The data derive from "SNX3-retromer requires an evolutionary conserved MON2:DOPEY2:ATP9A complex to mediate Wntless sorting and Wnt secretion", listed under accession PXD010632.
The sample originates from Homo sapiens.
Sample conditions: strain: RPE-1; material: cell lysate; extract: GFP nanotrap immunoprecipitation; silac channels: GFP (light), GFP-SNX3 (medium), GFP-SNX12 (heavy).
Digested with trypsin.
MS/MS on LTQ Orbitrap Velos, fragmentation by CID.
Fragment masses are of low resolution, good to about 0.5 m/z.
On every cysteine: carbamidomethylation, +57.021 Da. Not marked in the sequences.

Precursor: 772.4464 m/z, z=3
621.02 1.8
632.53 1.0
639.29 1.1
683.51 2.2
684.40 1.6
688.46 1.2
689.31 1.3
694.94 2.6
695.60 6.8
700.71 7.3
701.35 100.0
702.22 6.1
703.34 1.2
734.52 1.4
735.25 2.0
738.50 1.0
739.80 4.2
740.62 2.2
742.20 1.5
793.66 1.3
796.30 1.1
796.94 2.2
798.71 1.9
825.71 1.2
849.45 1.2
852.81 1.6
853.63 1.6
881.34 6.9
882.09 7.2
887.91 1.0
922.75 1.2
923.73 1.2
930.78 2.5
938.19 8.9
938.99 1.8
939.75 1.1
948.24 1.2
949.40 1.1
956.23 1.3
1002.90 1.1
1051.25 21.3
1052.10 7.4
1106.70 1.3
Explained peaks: {"y12++": 683.51, "y19+++": 701.35, "y13++": 739.80, "y17++": 938.19, "y19++": 1051.25}
Leading candidate: LTPELGLILNLNTNGLHSFLK(+8) (almost certain, 99%)
PTMs: a heavy SILAC label on K21
Elemental formula: C100[13C]6H175N25[15N]2O30
Monoisotopic mass: 2314.3140 Da
Precursor mass error: +1.4 ppm
Backbone bonds with an ion: 4 of 20
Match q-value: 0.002
Protein: Protein mono-ADP-ribosyltransferase PARP4 (PARP4, Q9UKK3)
Protein's organism: Homo sapiens